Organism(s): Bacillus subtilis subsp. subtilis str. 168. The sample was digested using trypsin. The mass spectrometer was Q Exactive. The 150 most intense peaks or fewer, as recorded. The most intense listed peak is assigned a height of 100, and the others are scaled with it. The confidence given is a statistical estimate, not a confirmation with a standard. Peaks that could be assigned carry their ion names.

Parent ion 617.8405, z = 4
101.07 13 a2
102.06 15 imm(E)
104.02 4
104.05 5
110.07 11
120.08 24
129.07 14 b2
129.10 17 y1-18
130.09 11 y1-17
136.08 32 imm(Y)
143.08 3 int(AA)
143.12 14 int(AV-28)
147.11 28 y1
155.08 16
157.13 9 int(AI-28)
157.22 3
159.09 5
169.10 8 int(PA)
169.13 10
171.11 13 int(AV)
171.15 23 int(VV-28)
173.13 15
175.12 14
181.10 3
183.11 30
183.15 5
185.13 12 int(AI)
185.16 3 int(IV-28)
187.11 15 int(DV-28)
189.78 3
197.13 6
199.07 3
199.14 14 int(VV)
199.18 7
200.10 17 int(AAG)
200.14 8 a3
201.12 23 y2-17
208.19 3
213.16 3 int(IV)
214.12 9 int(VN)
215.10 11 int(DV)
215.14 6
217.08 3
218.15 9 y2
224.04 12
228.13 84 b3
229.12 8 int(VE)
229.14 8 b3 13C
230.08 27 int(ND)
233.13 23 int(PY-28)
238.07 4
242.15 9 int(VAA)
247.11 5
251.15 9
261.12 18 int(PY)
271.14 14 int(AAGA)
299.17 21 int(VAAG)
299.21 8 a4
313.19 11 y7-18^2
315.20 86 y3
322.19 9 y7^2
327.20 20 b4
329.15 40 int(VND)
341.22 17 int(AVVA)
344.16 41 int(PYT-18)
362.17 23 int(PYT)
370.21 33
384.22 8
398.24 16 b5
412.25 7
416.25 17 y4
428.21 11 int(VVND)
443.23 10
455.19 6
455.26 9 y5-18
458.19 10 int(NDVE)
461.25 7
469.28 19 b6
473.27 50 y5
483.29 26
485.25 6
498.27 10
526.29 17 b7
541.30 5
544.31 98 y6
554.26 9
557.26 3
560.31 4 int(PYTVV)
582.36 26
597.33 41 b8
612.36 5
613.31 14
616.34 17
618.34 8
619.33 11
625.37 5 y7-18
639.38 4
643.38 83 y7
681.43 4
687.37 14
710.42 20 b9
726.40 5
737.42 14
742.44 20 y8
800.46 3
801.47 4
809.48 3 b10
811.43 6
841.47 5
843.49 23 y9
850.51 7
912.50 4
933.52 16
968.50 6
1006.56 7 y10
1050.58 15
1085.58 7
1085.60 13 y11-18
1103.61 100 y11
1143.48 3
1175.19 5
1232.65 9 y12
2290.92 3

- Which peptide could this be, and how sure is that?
  GAVVAAGAIVVNDVEPYTVVAGTPAK (prob. 0.99)

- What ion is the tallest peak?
  mz=1103.61; ion=y11; description=the last 11 residues (PYTVVAGTPAK), charge 1+

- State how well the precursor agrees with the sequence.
  The calculated m/z is 617.8403, so the error is +0.3 ppm.

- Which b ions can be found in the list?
  b2, b3, b4, b5, b6, b7, b8, b9 and b10.